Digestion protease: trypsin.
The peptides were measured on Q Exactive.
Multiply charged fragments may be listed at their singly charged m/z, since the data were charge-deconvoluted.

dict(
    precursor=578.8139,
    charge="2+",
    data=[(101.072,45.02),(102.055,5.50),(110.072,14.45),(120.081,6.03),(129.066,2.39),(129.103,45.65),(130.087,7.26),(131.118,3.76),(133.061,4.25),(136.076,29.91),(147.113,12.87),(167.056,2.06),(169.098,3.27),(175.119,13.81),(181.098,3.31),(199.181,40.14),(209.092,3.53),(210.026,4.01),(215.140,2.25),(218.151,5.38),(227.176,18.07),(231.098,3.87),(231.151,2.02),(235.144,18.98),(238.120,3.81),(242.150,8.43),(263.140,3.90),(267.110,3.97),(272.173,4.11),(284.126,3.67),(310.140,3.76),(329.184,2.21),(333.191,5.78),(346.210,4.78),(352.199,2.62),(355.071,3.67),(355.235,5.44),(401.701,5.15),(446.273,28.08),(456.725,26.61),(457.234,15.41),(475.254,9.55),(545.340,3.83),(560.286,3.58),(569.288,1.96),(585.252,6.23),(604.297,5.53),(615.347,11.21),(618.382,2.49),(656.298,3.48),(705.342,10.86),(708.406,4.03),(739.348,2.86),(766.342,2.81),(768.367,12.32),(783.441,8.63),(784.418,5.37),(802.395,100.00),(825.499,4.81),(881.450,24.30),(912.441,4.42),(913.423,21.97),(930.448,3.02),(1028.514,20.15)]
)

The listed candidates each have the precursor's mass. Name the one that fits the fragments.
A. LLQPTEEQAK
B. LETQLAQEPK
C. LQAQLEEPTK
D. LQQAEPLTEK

Answer: A
Number of matched b and y ions: 11 for A, 2 for B, 2 for C and 2 for D.

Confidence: 0.99
Ions assigned:
101.072 imm Q
102.055 imm E
129.103 y1-H2O
130.087 y1-NH3
147.113 y1
199.181 a2
218.151 y2
227.176 b2
231.098 TE internal
242.150 LQ internal
329.184 y3-NH3
346.210 y3
355.235 b3
401.701 y7++
456.725 y8-H2O++
475.254 y4
585.252 PTEEQ internal
604.297 y5
705.342 y6
802.395 y7
912.441 y8-H2O
913.423 y8-NH3
930.448 y8